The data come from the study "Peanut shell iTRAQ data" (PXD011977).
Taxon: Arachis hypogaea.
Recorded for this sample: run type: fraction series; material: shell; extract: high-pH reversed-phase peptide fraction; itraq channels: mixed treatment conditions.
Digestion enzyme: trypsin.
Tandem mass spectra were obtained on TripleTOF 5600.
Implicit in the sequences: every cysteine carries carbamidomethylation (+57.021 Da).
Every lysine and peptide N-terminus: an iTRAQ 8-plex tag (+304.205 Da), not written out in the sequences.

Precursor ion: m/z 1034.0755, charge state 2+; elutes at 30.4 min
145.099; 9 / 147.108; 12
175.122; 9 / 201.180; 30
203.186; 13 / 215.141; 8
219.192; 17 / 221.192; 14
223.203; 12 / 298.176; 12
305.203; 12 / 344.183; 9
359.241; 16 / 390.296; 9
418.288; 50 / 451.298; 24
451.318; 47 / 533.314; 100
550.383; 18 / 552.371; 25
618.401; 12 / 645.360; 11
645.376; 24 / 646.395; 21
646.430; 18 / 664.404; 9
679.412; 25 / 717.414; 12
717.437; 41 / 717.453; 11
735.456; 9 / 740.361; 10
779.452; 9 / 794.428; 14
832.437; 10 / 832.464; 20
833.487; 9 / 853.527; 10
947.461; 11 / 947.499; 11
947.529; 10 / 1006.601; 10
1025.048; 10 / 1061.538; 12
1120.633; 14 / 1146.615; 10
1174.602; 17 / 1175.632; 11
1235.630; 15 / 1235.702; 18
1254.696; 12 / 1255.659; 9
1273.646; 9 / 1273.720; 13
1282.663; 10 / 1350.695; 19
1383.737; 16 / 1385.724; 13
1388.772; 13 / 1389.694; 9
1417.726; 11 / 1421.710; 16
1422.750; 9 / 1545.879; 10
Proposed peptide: IDIAN[Deamidated]DNLVDEVK
Confidence: 0.99
Chemical formula: C76[13C]14H151N21[15N]2O31; Theoretical neutral mass: 2066.1357 Da; Precursor mass error: +0.4 ppm; Matched intensity: 47%; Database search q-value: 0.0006; Precursor neutral mass: 2066.136 Da; Order not fixed by the main ion series: V9-D10
Matched peaks:
m/z 390.296: a1
m/z 418.288: b1
m/z 451.318: y1
m/z 533.314: b2
m/z 550.383: y2
m/z 618.401: a3
m/z 646.395: b3
m/z 679.412: y3
m/z 717.437: b4
m/z 832.464: b5
m/z 947.499: b6
m/z 1006.601: y6
m/z 1025.048: parent-H2O 2+
m/z 1061.538: b7
m/z 1120.633: y7
m/z 1146.615: a8
m/z 1174.602: b8
m/z 1235.702: y8
m/z 1255.659: b9-H2O
m/z 1350.695: y9
m/z 1421.710: y10